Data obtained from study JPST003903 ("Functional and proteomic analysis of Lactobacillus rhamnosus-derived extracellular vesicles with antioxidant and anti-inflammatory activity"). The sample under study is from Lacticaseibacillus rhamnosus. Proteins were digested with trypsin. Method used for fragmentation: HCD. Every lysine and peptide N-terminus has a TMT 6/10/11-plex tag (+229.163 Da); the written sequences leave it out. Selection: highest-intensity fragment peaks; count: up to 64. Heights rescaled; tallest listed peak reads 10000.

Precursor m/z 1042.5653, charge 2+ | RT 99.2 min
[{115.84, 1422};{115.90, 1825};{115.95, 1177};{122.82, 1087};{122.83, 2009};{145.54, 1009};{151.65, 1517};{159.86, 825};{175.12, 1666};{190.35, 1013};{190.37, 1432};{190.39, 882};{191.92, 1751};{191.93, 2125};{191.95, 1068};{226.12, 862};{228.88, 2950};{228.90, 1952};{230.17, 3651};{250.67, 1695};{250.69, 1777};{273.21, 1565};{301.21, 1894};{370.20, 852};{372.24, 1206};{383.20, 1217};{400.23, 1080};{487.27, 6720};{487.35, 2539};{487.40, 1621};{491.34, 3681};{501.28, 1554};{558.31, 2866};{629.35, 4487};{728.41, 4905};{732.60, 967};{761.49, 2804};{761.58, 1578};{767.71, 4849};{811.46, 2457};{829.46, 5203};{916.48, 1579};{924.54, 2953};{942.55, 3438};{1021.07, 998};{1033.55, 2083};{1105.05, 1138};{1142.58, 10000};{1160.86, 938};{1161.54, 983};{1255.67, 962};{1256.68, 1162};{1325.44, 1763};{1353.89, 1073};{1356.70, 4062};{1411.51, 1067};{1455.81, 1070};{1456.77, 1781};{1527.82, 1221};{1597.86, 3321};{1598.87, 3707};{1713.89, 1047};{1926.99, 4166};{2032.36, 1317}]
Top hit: AADAAVTIPETISNTPQR
P(correct): 99%
Alternatives: none close
Modifications: only the fixed ones
Elemental formula: C86[13C]4H151N24[15N]O31
Mass error: +2.3 ppm
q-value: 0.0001
Protein's organism: Lacticaseibacillus rhamnosus
Residues whose order the peaks leave open: P9-E10, T11-N14, P16-Q17
Peak identities: y10 1142.58 | b3 487.27 | b7 829.46 | b6 728.41 | b5 629.35 | y12 1356.70 | y15 isotope 1598.87 | intact tag 230.17 | b8 942.55 | y15 1597.86 | b8-H2O 924.54 | b4 558.31 | b7-H2O 811.46 | parent-H2O^2 1033.55 | b1 301.21 | y1 175.12 | y8 916.48 | a1 273.21 | y4 501.28 | y3-NH3 383.20 | b2 372.24 | y11 isotope 1256.68 | y3 400.23 | y11 1255.67 | int PQ 226.12